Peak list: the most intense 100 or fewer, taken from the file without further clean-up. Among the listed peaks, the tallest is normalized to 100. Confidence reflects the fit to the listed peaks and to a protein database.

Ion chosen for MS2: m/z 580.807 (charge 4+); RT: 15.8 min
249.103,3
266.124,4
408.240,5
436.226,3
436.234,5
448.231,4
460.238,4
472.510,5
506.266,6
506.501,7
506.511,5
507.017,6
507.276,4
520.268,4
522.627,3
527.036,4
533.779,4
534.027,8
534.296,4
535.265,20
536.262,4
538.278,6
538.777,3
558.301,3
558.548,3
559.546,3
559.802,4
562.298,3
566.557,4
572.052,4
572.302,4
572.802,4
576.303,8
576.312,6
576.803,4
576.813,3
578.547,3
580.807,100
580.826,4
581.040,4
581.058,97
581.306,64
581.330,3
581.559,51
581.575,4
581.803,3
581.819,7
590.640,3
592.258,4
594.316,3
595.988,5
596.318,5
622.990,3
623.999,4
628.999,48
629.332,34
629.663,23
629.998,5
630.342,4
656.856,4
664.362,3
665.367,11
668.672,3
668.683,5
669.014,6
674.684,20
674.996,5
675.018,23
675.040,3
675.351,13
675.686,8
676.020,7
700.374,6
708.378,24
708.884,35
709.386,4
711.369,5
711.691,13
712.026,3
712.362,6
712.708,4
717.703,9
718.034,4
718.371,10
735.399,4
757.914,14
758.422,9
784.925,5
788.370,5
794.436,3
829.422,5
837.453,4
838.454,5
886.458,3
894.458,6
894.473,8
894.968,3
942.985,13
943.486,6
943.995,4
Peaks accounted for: 408.240 a4, 436.234 b4, 448.231 y3, 506.266 y17^4, 535.265 y4, 538.278 y18^4, 558.301 y14^3, 576.303 precursor-H2O^4, 580.807 precursor^4, 581.058 precursor^4+i, 581.306 precursor^4+2i, 581.559 precursor^4+3i, 595.988 b16^3, 596.318 b16^3+i, 628.999 y16^3, 629.332 y16^3+i, 629.663 y16^3+2i, 629.998 y16^3+3i, 674.684 y17^3, 675.018 y17^3+i, 675.351 y17^3+2i, 675.686 y17^3+3i, 708.378 y11^2, 708.884 y11^2+i, 709.386 y11^2+2i, 757.914 y12^2, 758.422 y12^2+i, 784.925 y13-NH3^2, 788.370 b8-H2O, 829.422 b15^2, 894.458 y15^2, 942.985 y16^2, 943.486 y16^2+i, 943.995 y16^2+2i
Likeliest peptide: GIQHPDSAVSFRYKAKSWRS (near certain, 99%)
PTMs: none | Elemental formula: C104H158N32O29 | Matched intensity: 69% | Bonds covered: 10 of 19 | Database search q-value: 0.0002 | From protein: Cytochrome P450 7B1 (Cyp7b1, Q60991) | Position in protein: 488-507 | Species: Mus musculus | Observed mass: 2319.199 Da

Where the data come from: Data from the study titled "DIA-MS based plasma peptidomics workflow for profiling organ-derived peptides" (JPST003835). The analysed material came from Mus musculus. The sample: material: liver; extract: endogenous peptide extract. Digestion: none; peptides measured without protease treatment. The measurements were made on timsTOF HT.